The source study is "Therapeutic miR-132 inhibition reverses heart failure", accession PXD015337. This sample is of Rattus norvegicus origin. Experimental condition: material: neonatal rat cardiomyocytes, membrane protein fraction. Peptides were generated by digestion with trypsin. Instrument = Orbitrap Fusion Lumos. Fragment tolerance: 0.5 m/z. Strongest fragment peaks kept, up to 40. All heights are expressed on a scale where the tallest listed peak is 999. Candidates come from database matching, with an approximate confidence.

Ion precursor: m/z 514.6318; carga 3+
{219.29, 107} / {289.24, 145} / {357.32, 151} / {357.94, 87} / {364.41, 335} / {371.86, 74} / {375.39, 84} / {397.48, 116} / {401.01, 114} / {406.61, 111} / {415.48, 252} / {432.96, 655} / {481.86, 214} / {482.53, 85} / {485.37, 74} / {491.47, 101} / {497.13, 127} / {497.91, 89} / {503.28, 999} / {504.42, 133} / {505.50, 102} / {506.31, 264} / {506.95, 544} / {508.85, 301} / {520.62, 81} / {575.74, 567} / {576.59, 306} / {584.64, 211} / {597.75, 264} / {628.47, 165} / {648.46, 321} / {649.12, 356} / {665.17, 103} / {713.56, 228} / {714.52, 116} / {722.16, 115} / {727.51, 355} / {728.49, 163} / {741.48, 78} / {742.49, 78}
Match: VFKQPSKPEIVNR
Conf.: 0.99
PTMs: none | Mass error: +0.7 ppm | Intensity explained: 51% | Cleavages seen: 6 of 12 | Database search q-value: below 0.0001 | Organism: Rattus norvegicus
Ion assignments: 219.29 a2+ | 289.24 y2+ | 357.32 b3-H2O+ | 364.41 y6++ | 375.39 b3+ | 432.96 y11+++ | 481.86 y12+++ | 485.37 b4-H2O+ | 503.28 b4+ | 504.42 b4+ isotope | 508.85 p-H2O+++ | 520.62 y9++ | 584.64 y10++ | 648.46 y11++ | 722.16 y12++ | 727.51 y6+ | 728.49 y6+ isotope